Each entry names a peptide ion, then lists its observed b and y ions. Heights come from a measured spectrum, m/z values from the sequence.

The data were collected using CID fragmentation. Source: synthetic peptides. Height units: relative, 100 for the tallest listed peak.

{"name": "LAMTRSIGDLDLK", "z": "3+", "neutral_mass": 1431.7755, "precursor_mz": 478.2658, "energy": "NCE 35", "ions": [[185.13, 11, "b2"], [260.20, 9, "y2"], [387.22, 4, "y7^2+"], [417.22, 3, "b4"], [488.31, 1, "y4"], [508.79, 1, "y9^2+"], [559.31, 10, "y10^2+"], [587.30, 8, "b11^2+"], [624.83, 100, "y11^2+"], [643.84, 2, "b12^2+"], [660.35, 35, "b6"], [773.44, 2, "y7"]]}

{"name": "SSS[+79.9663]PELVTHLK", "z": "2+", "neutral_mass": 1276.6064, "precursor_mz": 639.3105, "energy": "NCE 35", "ions": [[260.20, 2, "y2"], [342.07, 5, "b3"], [397.26, 4, "y3"], [468.78, 100, "y8^2+"], [498.30, 31, "y4"], [552.28, 21, "y9^2+"], [566.26, 2, "b10^2+"], [568.17, 3, "b5"], [595.79, 2, "y10^2+"], [597.37, 20, "y5"], [681.25, 3, "b6"], [710.46, 16, "y6"], [780.32, 3, "b7"], [839.50, 2, "y7"], [936.55, 42, "y8"], [1018.42, 3, "b9"], [1103.55, 1, "y9"], [1131.51, 3, "b10"]]}

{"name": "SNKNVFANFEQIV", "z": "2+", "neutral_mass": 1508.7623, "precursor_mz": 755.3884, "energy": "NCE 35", "ions": [[231.17, 2, "y2"], [330.18, 1, "b3"], [359.23, 1, "y3"], [438.22, 1, "b8^2+"], [444.22, 2, "b4"], [488.27, 2, "y4"], [511.76, 1, "b9^2+"], [543.29, 19, "b5"], [635.34, 9, "y5"], [640.31, 42, "b11^2+"], [654.85, 4, "y11^2+"], [690.36, 24, "b6"], [696.85, 100, "b12^2+"], [711.87, 2, "y12^2+"], [761.39, 5, "b7"], [820.42, 10, "y7"], [875.44, 12, "b8"], [967.49, 19, "y8"], [1022.51, 6, "b9"], [1066.56, 2, "y9"], [1151.55, 8, "b10"], [1180.60, 3, "y10"], [1279.61, 11, "b11"]]}

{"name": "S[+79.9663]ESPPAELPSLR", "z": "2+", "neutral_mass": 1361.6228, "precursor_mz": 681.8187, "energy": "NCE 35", "ions": [[384.08, 2, "b3"], [441.76, 2, "y8^2+"], [472.29, 17, "y4"], [490.28, 100, "y9^2+"], [533.80, 5, "y10^2+"], [578.19, 2, "b5"], [585.37, 8, "y5"], [649.22, 2, "b6"], [714.41, 2, "y6"], [778.27, 3, "b7"], [882.50, 2, "y8"], [891.35, 6, "b8"], [979.56, 6, "y9"]]}

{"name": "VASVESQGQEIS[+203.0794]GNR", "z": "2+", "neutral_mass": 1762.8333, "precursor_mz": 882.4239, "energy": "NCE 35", "ions": [[289.16, 2, "y2"], [346.18, 34, "y3"], [357.21, 6, "b4"], [486.26, 22, "b5"], [573.29, 6, "b6"], [636.29, 36, "y4"], [639.80, 1, "y10^2+"], [701.35, 26, "b7"], [749.38, 13, "y5"], [753.86, 6, "y12^2+"], [758.37, 10, "b8"], [797.37, 6, "y13^2+"], [832.89, 3, "y14^2+"], [886.43, 8, "b9"], [1006.48, 3, "y7"], [1015.47, 27, "b10"], [1063.50, 18, "y8"], [1128.55, 100, "b11"], [1191.56, 5, "y9"], [1278.59, 20, "y10"], [1407.63, 5, "y11"], [1418.66, 4, "b12"], [1589.73, 1, "b14"]]}

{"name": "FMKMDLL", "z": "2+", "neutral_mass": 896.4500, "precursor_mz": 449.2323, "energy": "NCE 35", "ions": [[132.10, 11, "y1"], [245.19, 6, "y2"], [279.12, 25, "b2"], [327.14, 2, "b5^2+"], [360.21, 3, "y3"], [383.68, 19, "b6^2+"], [407.21, 4, "b3"], [491.25, 3, "y4"], [538.25, 3, "b4"], [619.35, 98, "y5"], [653.28, 13, "b5"], [750.39, 14, "y6"], [766.36, 100, "b6"]]}

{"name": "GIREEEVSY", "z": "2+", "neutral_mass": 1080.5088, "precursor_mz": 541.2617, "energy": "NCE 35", "ions": [[182.08, 24, "y1"], [269.11, 62, "y2"], [327.21, 3, "b3"], [368.18, 5, "y3"], [407.21, 4, "b7^2+"], [450.72, 30, "b8^2+"], [456.26, 2, "b4"], [497.22, 3, "y4"], [585.30, 4, "b5"], [714.34, 13, "b6"], [755.31, 1, "y6"], [813.41, 100, "b7"], [900.44, 50, "b8"], [911.41, 4, "y7"]]}

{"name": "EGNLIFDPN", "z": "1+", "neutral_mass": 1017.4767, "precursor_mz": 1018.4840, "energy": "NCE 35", "ions": [[345.14, 3, "y3"], [414.20, 6, "b4"], [492.21, 15, "y4"], [527.28, 23, "b5"], [605.29, 6, "y5"], [674.35, 21, "b6"], [718.38, 6, "y6"], [789.38, 100, "b7"], [832.42, 4, "y7"], [886.43, 3, "b8"], [889.44, 3, "y8"]]}

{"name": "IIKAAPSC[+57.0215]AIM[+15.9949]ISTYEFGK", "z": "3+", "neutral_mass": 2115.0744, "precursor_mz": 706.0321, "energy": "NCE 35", "ions": [[204.13, 2, "y2"], [227.18, 2, "b2"], [322.16, 2, "y5^2+"], [341.22, 2, "b7^2+"], [351.20, 14, "y3"], [355.27, 2, "b3"], [416.20, 8, "y7^2+"], [421.23, 2, "b8^2+"], [426.31, 3, "b4"], [456.75, 11, "b9^2+"], [472.74, 3, "y8^2+"], [480.25, 17, "y4"], [497.34, 45, "b5"], [513.29, 21, "b10^2+"], [546.26, 18, "y9^2+"], [586.81, 65, "b11^2+"], [594.40, 5, "b6"], [602.80, 19, "y10^2+"], [638.32, 9, "y11^2+"], [643.31, 100, "y5"], [681.43, 13, "b7"], [686.87, 46, "b13^2+"], [718.33, 1, "y12^2+"], [737.39, 10, "b14^2+"], [744.36, 33, "y6"], [761.85, 8, "y13^2+"], [810.38, 91, "y14^2+"], [818.93, 10, "b15^2+"], [831.39, 99, "y7"], [841.46, 6, "b8"], [845.89, 6, "y15^2+"], [881.41, 7, "y16^2+"], [883.45, 35, "b16^2+"], [912.50, 24, "b9"], [944.47, 57, "y8"], [945.46, 44, "y17^2+"], [956.98, 35, "b17^2+"], [985.49, 14, "b18^2+"], [1002.00, 6, "y18^2+"], [1025.58, 11, "b10"], [1091.51, 46, "y9"], [1172.62, 5, "b11"], [1204.59, 5, "y10"], [1275.63, 1, "y11"]]}